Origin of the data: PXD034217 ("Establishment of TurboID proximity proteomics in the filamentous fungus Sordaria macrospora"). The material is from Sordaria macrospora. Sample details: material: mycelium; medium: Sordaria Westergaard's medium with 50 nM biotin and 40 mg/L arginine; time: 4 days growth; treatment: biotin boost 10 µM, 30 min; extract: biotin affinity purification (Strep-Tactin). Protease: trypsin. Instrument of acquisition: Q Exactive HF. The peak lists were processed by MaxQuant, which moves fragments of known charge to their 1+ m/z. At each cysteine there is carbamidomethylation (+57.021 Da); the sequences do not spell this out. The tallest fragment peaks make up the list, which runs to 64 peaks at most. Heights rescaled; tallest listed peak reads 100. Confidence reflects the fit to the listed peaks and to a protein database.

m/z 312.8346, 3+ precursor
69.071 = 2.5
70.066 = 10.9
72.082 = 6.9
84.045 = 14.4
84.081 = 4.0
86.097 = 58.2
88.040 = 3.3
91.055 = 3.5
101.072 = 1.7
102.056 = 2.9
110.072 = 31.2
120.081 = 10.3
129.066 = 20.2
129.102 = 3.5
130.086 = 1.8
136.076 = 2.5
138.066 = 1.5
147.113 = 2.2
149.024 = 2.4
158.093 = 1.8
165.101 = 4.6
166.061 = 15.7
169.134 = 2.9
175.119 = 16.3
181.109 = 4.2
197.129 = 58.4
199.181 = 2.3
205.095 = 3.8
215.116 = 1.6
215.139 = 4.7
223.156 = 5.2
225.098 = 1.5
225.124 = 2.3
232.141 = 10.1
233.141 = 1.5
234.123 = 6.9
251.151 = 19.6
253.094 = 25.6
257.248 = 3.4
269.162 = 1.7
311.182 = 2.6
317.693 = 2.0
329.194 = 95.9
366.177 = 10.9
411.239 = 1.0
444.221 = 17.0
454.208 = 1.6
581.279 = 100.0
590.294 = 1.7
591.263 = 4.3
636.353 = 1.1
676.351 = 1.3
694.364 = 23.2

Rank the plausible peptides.
EIIHDPGR (prob. 99%)

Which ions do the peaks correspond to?
- immonium P, 70.07
- immonium E-H2O, 84.05
- immonium L/I, 86.10
- immonium D, 88.04
- a1, 102.06
- immonium H, 110.07
- y1-NH3, 158.09
- y3(2+), 165.10
- y1, 175.12
- y2-NH3, 215.12
- a2, 215.14
- internal IH-CO, 223.16
- internal HD-CO, 225.10
- b2-H2O, 225.12
- y2, 232.14
- internal IH, 251.15
- internal HD, 253.09
- y3-H2O, 311.18
- y3, 329.19
- internal IHD, 366.18
- y4, 444.22
- y5, 581.28
- b5-H2O, 590.29
- y6-H2O, 676.35
- y6, 694.36

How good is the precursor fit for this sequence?
That is an error of -0.5 ppm, since the calculated m/z is 312.8348.